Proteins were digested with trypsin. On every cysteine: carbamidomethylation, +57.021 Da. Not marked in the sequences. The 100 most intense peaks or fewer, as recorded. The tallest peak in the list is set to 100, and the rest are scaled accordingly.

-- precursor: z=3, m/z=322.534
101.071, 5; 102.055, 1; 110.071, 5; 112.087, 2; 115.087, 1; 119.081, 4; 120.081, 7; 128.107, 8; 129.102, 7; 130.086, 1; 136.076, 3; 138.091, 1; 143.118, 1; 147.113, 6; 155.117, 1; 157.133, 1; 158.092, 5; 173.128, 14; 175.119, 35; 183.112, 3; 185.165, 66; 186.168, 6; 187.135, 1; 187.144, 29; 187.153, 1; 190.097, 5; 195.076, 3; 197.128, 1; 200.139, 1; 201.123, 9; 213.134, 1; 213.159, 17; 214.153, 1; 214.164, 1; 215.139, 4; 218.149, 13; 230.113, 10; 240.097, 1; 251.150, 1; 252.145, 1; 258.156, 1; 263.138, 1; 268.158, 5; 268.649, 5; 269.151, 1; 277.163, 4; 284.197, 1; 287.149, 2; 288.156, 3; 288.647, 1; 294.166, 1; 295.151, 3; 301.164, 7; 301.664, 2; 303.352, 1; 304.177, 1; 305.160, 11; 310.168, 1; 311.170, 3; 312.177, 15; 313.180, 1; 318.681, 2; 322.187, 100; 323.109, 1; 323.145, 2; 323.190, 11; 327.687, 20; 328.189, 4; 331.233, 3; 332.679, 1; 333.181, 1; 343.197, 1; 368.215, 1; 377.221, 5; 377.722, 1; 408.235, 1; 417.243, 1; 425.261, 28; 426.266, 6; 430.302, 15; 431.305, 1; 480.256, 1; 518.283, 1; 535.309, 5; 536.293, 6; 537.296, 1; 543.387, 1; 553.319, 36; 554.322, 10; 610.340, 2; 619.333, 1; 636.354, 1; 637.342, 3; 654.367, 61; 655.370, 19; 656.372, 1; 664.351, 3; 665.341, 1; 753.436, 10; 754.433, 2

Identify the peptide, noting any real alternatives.
VIVTQLHR - 99%

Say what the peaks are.
101.07 Q immonium
110.07 H immonium
112.09 R-NH3 immonium
158.09 y1-NH3
173.13 VT-CO internal
175.12 y1
183.11 VT-H2O internal
185.17 a2
186.17 a2 iso1
201.12 VT internal
213.13 y3^2
213.16 b2
214.16 b2 iso1
230.11 TQ internal
251.15 LH internal
268.65 y4-NH3^2
269.15 y4-NH3^2 iso1
277.16 y4^2
294.17 y2-H2O
295.15 y2-NH3
312.18 y2
313.18 y2 iso1
318.68 y5-H2O^2
327.69 y5^2
328.19 y5^2 iso1
343.20 TQL internal
368.22 y6-H2O^2
377.22 y6^2
377.72 y6^2 iso1
408.24 y3-NH3
425.26 y3
426.27 y3 iso1
480.26 TQLH internal
535.31 y4-H2O
536.29 y4-NH3
537.30 y4-NH3 iso1
553.32 y4
554.32 y4 iso1
636.35 y5-H2O
637.34 y5-NH3
654.37 y5
655.37 y5 iso1
656.37 y5 iso2
753.44 y6
754.43 y6 iso1

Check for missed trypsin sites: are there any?
Zero.

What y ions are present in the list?
y1, y2, y3, y4, y5 and y6.

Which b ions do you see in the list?
b2.

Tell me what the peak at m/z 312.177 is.
m/z 312.177: y2, the last 2 residues (HR), charge 1+.